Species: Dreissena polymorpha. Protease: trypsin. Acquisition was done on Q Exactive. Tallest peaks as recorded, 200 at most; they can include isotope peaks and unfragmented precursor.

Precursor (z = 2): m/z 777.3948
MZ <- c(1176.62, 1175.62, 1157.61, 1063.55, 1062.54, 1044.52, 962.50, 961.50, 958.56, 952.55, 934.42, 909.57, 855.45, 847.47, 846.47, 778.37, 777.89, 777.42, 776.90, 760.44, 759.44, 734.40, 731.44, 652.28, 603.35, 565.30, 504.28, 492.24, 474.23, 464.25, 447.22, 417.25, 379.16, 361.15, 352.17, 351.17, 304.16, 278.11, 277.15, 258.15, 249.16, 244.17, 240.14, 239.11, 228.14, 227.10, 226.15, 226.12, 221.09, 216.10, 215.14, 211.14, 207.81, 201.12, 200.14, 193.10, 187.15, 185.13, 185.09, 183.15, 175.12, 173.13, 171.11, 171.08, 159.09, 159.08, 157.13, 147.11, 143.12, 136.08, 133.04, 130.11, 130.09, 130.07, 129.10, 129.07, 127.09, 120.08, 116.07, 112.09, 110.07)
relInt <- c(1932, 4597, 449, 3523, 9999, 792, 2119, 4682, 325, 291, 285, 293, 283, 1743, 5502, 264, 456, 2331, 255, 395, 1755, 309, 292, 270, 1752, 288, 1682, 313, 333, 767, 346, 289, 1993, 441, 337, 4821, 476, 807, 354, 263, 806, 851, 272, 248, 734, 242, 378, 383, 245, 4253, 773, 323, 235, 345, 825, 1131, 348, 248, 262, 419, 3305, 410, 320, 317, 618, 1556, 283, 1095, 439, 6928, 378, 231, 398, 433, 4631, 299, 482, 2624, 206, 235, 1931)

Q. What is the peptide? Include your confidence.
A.
* TGGYLTDSGVVSLER - confident, 99%

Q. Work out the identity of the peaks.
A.
ion	m/z
immonium R-NH3	112.09
immonium Y	136.08
b2	159.08
internal-SL-CO	173.13
y1	175.12
internal-LT-CO	187.15
internal-GY-CO	193.10
internal-SL	201.12
internal-LT	215.14
b3	216.10
internal-GY	221.09
internal-YL-CO	249.16
internal-YL	277.15
internal-GGY	278.11
y2	304.16
a4	351.17
a4 13C	352.17
b4-H2O	361.15
b4	379.16
y3	417.25
a5	464.25
b5-H2O	474.23
b5	492.24
y4	504.28
y5	603.35
y7	759.44
y7 13C	760.44
y8	846.47
y8 13C	847.47
y9	961.50
y9 13C	962.50
y10-H2O	1044.52
y10	1062.54
y10 13C	1063.55
y11-H2O	1157.61
y11	1175.62
y11 13C	1176.62